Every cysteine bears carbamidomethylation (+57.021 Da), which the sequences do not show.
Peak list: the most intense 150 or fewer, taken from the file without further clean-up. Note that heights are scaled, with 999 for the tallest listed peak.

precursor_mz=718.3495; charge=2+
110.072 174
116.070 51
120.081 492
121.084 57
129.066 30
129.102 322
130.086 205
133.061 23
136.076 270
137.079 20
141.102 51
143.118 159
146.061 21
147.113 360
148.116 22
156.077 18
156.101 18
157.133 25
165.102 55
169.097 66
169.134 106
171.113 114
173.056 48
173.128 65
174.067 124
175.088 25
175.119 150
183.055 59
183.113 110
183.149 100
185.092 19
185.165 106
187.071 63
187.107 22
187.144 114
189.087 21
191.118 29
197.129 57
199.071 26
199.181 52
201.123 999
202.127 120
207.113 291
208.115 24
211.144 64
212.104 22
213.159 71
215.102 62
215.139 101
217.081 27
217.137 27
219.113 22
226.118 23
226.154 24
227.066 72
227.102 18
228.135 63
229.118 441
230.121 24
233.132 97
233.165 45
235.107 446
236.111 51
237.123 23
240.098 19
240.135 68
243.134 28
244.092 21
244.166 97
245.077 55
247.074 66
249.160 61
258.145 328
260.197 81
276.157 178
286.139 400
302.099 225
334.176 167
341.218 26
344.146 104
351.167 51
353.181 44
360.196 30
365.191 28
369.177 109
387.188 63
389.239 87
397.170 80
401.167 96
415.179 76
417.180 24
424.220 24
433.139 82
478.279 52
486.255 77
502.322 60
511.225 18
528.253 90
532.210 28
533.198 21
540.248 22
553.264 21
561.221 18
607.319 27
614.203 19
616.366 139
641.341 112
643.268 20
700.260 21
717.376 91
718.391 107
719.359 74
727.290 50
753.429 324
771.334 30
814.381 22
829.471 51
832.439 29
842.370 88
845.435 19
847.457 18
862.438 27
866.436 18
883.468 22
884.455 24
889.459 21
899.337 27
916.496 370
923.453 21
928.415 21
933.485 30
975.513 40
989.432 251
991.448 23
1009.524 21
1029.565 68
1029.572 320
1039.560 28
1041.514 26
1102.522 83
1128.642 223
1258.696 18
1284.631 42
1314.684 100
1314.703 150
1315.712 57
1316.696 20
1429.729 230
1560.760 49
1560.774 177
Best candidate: SFVIFAQDW(diox)YK
Estimated probability: 85%
Could also be: something unlisted, 15%
Mods: dioxidation on W9
Precursor mass error: +1.7 ppm
Intensity explained: 24%
Bond coverage: 8 of 10
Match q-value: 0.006
Neutral mass: 1434.684 Da
Residues whose order the peaks leave open: S1-F2, W9-Y10
Peak labels: 147.113 = y1; 528.253 = y3; 643.268 = y4; 771.334 = y5; 842.370 = y6; 989.432 = y7; 1102.522 = y8; 235.107 = b2; 334.176 = b3; 129.102 = y1-H2O; 130.086 = y1-NH3; 511.225 = y3-NH3; 207.113 = a2; 533.198 = int AQDW(diox); 120.081 = immonium F; 136.076 = immonium Y; 121.084 = immonium F M+1; 137.079 = immonium Y M+1; 148.116 = y1 M+1; 208.115 = a2 M+1; 236.111 = b2 M+1

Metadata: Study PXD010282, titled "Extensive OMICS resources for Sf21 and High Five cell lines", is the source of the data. Species listed for the study: Spodoptera frugiperda and Trichoplusia ni. The sample: strain: Sf21; material: cells; extract: tryptic peptides, high pH reversed-phase prefractionated; method: MaxQuant Andromeda peak list, HCD FTMS. Protein cleavage by trypsin. Fragment peaks have been charge-reduced to 1+ wherever their charge could be determined.